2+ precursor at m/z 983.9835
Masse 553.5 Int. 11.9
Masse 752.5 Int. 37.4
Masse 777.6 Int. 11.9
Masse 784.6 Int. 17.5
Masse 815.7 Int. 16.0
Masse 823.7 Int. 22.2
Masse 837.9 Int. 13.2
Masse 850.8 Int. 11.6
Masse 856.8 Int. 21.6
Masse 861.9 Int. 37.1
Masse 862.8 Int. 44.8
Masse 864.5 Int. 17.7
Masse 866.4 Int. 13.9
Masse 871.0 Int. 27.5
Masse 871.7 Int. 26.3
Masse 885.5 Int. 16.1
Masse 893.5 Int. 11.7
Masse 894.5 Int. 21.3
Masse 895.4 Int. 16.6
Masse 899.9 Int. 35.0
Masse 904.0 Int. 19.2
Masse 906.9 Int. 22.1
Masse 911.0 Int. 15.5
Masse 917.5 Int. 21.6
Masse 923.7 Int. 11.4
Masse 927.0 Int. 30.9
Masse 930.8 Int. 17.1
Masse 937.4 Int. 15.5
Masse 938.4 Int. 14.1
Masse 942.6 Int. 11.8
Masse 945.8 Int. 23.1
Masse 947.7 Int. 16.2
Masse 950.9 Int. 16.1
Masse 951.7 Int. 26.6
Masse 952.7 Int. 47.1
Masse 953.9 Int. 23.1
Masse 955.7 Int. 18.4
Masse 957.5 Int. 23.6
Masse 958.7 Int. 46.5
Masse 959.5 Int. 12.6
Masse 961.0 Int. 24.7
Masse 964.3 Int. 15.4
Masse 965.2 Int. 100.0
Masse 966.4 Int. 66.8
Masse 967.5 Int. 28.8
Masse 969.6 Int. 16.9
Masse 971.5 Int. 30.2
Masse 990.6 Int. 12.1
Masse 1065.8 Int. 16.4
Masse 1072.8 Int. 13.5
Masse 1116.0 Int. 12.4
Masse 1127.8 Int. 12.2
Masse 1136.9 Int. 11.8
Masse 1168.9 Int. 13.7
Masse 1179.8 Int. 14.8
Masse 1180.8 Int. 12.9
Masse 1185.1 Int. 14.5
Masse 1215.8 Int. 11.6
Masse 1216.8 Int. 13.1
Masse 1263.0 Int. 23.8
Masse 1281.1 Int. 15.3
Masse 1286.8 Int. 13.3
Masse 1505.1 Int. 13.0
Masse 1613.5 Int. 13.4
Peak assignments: y7 = 752.5, y9 = 951.7, y8 = 823.7, y10 = 1065.8, b7-NH3 = 885.5, y11 = 1179.8, b11 = 1286.8, y11 isotope = 1180.8, y5 = 553.5, b10 = 1215.8
Proposed peptides: {"IIQNW(diox)TNNQAAQSAFTK": "85%"}
Modified residues: dioxidation on W5
Explained intensity: 13%
Bond coverage: 7 of 16
Observed mass: 1965.952 Da
Stretches of unproven order: I1-T6, S13-K17

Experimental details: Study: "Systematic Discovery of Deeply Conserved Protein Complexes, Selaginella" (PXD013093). In terms of species, the sample is from Selaginella moellendorffii. The sample: run type: fraction series; material: green tissue; extract: native protein extract, size exclusion chromatography; fraction: SEC fraction 12. Cleaved with trypsin. The instrument in this experiment was Orbitrap Fusion Lumos. MS2 resolution: low (0.5 m/z tolerance).